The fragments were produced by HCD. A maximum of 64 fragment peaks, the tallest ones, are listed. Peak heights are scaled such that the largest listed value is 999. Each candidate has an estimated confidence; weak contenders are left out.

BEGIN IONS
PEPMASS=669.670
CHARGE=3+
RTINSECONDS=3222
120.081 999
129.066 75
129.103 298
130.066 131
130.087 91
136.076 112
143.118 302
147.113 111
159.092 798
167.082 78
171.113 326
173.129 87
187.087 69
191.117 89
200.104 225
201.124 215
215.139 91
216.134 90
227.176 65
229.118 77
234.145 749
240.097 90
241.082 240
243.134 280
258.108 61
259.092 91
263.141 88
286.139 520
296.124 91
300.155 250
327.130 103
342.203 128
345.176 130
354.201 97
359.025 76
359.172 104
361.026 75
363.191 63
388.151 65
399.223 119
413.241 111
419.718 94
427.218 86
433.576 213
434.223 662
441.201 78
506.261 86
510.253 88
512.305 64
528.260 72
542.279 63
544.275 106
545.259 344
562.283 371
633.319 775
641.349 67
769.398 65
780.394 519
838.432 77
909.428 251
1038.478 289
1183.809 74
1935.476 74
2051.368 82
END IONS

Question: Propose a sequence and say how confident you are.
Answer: VADLLEQSLEEFAQAESK, probability 0.99

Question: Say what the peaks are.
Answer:
120.081 F immonium
129.103 y1-H2O
130.087 y1-NH3
143.118 a2
147.113 y1
171.113 b2
173.129 internal-SL-CO
200.104 internal-AQ
201.124 internal-SL
215.139 internal-LE-CO
216.134 y2-H2O
227.176 internal-LL
229.118 internal-DL
234.145 y2
240.097 internal-EQ-H2O
241.082 internal-EE-H2O
243.134 internal-LE
258.108 internal-EQ
259.092 internal-EE
286.139 b3
300.155 internal-ADL
342.203 internal-DLL
345.176 y3-H2O
363.191 y3
399.223 b4
413.241 internal-ADLL
434.223 y4
512.305 b5
544.275 y5-H2O
545.259 y5-NH3
562.283 y5
633.319 y6
641.349 b6
769.398 b7
780.394 y7
838.432 b8-H2O
909.428 y8
1038.478 y9

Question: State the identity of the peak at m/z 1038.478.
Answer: m/z 1038.478 is due to y9, that is, the last 9 residues (EEFAQAESK), charge 1+.